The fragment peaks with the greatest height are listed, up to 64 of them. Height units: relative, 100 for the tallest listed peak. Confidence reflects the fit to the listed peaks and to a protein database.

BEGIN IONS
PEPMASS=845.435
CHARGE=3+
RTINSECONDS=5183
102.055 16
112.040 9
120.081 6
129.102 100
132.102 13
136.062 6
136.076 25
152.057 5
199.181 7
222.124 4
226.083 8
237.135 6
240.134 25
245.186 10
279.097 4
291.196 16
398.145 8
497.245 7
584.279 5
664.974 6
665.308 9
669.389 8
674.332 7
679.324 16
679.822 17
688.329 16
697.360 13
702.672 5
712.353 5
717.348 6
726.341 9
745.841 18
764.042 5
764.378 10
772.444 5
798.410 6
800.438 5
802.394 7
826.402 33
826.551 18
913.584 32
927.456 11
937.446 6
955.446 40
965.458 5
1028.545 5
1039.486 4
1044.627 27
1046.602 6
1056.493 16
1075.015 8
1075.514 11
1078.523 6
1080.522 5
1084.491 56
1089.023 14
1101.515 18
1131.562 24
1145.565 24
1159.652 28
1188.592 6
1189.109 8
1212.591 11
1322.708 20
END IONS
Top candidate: (ac)-SNPRSLEEEKYDMSGARLALIL (near certain, 99%)
Elemental formula: C109H180N30O37S
Calculated mass: 2533.2846 Da
Share of listed intensity explained: 57%
Backbone bonds with an ion: 14 of 21
Protein: Caspase-14 (CASP14, P31944)
Position in protein: 2-23
Protein's organism: Homo sapiens
Order not fixed by the main ion series: S1-R4, G15-A19
Explained peaks: 102.055: a1, 132.102: y1, 136.076: immonium Y, 226.083: b2-H2O, 245.186: y2, 279.097: internal YD, 497.245: b4, 584.279: b5, 679.324: b11-H2O^2, 679.822: b11-NH3^2, 688.329: b11^2, 697.360: b6, 745.841: b12^2, 798.410: a7, 826.402: b7, 826.551: y8, 913.584: y9, 927.456: a8, 937.446: b8-H2O, 955.446: b8, 1044.627: y10, 1056.493: a9, 1084.491: b9, 1089.023: b19^2, 1145.565: b20^2, 1159.652: y11, 1212.591: b10, 1322.708: y12

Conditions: Biological source: Homo sapiens. The study characterises protein phosphorylation changes in human primary macrophages infected with influenza A virus (H3N2 Udorn) for 6 hours, compared with uninfected cells. Digested lysates were fractionated by strong cation exchange, and the fractions were phosphopeptide-enriched and analysed by LC-MS/MS. Recorded for this sample: material: primary macrophages; treatment: influenza A virus infection (H3N2 Udorn); time: 6 h; extract: phosphopeptide enrichment (iron affinity); method: Q Exactive positive DDA top10 HCD, 110 min gradient. Fragmentation: HCD.